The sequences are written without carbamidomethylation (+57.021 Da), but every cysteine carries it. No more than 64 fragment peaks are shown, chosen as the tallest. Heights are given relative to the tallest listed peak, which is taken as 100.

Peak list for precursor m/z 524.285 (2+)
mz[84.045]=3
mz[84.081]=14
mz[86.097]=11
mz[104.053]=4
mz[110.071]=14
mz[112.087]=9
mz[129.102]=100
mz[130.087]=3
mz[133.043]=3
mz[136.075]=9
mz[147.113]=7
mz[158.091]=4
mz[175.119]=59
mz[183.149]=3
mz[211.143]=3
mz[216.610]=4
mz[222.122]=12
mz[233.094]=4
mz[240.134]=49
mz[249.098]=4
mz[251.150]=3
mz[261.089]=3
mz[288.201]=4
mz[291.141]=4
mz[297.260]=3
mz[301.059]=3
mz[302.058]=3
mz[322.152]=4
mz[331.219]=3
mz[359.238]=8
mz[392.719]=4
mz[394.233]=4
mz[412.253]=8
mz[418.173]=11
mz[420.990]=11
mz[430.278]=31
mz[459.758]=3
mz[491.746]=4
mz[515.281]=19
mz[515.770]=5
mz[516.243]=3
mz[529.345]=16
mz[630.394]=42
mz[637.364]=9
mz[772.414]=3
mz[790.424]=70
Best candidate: EKCTVAALR
Probability correct: 0.99
Modified residues: only the fixed ones; Formula: C43H78N14O14S; Intensity explained: 61%; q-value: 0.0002; Source protein: Amidohydrolase-related domain-containing protein (FRAAL3478, Q0RK38); Position in protein: 383-391
Annotation: [(84.045, "imm. E-H2O"), (84.081, "imm. K-NH3"), (86.097, "imm. L/I"), (112.087, "imm. R-NH3"), (133.043, "imm. C(cam)"), (158.091, "y1-NH3"), (175.119, "y1"), (240.134, "b2-H2O"), (288.201, "y2"), (359.238, "y3"), (418.173, "b3"), (430.278, "y4"), (459.758, "y8^2"), (515.281, "parent-H2O^2"), (515.770, "parent-NH3^2"), (529.345, "y5"), (630.394, "y6"), (772.414, "y7-H2O"), (790.424, "y7")]

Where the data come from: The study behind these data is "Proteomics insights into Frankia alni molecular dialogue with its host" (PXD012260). Sample organism: Frankia alni ACN14a. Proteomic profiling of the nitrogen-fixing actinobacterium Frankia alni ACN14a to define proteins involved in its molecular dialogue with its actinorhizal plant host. Conditions of this sample: strain: ACN14a. The proteins had been digested by trypsin. The peptides were measured on Q Exactive.